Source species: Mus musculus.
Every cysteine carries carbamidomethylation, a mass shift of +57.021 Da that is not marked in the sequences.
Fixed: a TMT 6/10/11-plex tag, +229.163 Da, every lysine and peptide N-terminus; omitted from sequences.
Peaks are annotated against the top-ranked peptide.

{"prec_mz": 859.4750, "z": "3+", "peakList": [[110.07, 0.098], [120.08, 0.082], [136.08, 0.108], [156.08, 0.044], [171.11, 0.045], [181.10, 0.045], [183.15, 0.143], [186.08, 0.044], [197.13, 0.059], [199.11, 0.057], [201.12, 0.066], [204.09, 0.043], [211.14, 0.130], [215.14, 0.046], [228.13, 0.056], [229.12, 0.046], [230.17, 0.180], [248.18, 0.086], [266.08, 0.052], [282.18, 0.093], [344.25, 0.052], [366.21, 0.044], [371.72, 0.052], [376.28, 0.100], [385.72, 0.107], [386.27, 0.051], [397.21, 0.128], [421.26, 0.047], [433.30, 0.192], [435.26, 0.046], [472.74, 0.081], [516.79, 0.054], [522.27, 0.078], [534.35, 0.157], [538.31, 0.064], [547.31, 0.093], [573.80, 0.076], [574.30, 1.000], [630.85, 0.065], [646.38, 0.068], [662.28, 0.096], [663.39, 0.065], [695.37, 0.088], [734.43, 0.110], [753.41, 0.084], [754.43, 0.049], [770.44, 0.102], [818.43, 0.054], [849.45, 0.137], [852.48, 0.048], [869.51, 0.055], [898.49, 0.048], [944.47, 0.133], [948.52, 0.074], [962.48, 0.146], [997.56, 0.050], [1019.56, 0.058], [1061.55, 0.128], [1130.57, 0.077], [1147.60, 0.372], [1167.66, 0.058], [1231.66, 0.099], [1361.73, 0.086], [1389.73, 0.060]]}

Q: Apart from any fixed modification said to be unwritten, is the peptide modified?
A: Yes - oxidation on M3 and deamidation on N6.

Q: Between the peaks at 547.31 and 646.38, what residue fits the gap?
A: Measured gap 99.07 versus residue mass 99.07: a match to valine (V).

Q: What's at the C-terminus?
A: Lysine, i.e. K.

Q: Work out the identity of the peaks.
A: y1 +K at 376.28 | y2 +G at 433.30 | y3 +T at 534.35 | y4 +E at 663.39 | y5 +A at 734.43 | y6 +D at 849.45 | y7 +V at 948.52 | y8 +A at 1019.56 | b3 +GLM[Oxidation] at 547.31 | b4 +V at 646.38 | b6 +GN[Deamidated] at 818.43 | b8 +GS at 962.48 | b9 +V at 1061.55 | b11 +LG at 1231.66 | b6-CH4SO at 754.43 | b8-CH4SO at 898.49 | b8-H2O at 944.47 | b9-CH4SO at 997.56 | b11-CH4SO at 1167.66 | int. LG at 171.11 | int. VQ at 228.13 | whole tag at 230.17

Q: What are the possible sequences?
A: GLM[Oxidation]VGN[Deamidated]GSVLGVVQAVDAETGK
Match probability: 99%

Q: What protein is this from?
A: Nuclear pore membrane glycoprotein 210 (Nup210, Q9QY81), residues 1130 to 1151.

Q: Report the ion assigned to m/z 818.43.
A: For m/z 818.43, the assignment is b6: the first 6 residues (GLMVGN), charge 1+.

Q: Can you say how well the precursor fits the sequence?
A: Taking 859.4717 as the calculated m/z, the error equals +3.8 ppm.

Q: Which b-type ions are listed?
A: b3, b4, b6, b8, b9 and b11.